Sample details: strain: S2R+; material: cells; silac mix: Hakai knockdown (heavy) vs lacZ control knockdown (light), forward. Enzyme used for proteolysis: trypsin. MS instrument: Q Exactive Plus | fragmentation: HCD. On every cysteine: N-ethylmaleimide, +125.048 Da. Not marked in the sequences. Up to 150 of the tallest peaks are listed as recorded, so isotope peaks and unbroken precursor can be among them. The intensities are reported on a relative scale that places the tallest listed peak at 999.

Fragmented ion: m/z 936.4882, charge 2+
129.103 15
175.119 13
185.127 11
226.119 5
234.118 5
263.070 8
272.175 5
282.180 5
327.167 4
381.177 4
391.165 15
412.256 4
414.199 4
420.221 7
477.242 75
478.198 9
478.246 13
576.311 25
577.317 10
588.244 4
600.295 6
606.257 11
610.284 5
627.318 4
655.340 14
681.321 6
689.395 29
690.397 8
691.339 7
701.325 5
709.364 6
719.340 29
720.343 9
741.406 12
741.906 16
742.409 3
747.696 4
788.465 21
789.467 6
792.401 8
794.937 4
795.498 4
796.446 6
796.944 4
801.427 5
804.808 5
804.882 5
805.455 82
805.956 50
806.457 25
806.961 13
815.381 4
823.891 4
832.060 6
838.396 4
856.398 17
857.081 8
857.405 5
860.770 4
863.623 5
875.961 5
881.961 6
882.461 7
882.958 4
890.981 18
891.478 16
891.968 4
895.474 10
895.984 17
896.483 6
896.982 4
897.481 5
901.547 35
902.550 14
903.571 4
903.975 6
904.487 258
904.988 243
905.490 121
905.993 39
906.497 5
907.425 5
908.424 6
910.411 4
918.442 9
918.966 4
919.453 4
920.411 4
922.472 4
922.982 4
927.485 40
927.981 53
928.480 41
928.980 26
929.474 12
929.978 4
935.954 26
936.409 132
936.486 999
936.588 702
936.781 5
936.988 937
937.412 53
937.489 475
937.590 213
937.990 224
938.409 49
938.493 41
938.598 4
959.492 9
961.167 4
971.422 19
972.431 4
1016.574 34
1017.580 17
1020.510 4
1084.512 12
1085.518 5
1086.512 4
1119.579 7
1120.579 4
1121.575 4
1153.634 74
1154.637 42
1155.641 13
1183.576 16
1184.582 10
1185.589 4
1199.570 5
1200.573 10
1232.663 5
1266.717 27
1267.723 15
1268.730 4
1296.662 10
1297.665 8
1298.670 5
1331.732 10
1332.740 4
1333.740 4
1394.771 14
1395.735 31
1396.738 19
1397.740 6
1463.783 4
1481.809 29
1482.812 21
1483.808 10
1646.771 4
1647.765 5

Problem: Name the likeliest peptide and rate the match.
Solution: M(+15.99)DKSQIHDIVLVGGSTR, 99%

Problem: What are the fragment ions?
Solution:
ion	m/z
y(1)	175.12
y(4)	420.22
y(5)	477.24
y(6)	576.31
y(7)	689.40
y(8)	788.47
y(9)	901.55
y(10)	1016.57
y(11)	1153.63
y(12)	1266.72
y(13)	1394.77
y(14)	1481.81
y(14)^2+	741.41
y(15)^2+	805.46
b(2)	263.07
b(3)	391.17
b(4)	478.20
b(5)	606.26
b(6)	719.34
b(7)	856.40
b(8)	971.42
b(9)	1084.51
b(10)	1183.58
b(11)	1296.66
b(12)	1395.74
y(15)-H2O^2+	796.45
b(3)-CH4SO	327.17
b(4)-CH4SO	414.20
b(5)-H2O	588.24
b(6)-CH4SO	655.34
b(6)-H2O	701.33
b(7)-CH4SO	792.40
b(7)-H2O	838.40
b(8)-CH4SO	907.43
b(9)-CH4SO	1020.51
b(10)-CH4SO	1119.58
b(11)-CH4SO	1232.66
b(12)-CH4SO	1331.73
parent-CH4SO^2+	904.49
parent-H2O^2+	927.49
parent-NH3^2+	927.98
parent^2+	936.49
y(5) iso1	478.25
y(6) iso1	577.32
y(7) iso1	690.40
b(6) iso1	720.34
y(14)^2+ iso1	741.91
y(14)^2+ iso2	742.41
y(8) iso1	789.47
y(15)-H2O^2+ iso1	796.94
y(15)^2+ iso1	805.96
y(15)^2+ iso2	806.46
y(15)^2+ iso3	806.96
b(7) iso1	857.41
y(9) iso1	902.55
parent-CH4SO^2+ iso1	904.99
parent-CH4SO^2+ iso2	905.49
parent-CH4SO^2+ iso3	905.99
parent-NH3^2+ iso1	928.48
parent-NH3^2+ iso2	928.98
parent-NH3^2+ iso3	929.47
parent^2+ iso1	936.99
parent^2+ iso2	937.49
parent^2+ iso3	937.99
b(8) iso1	972.43
y(10) iso1	1017.58
b(9) iso1	1085.52
b(9) iso2	1086.51
b(10)-CH4SO iso1	1120.58
b(10)-CH4SO iso2	1121.58
y(11) iso1	1154.64
y(11) iso2	1155.64
b(10) iso1	1184.58
b(10) iso2	1185.59
y(12) iso1	1267.72
y(12) iso2	1268.73
b(11) iso1	1297.67
b(11) iso2	1298.67
b(12)-CH4SO iso1	1332.74
b(12)-CH4SO iso2	1333.74
b(12) iso1	1396.74
b(12) iso2	1397.74
y(14) iso1	1482.81
y(14) iso2	1483.81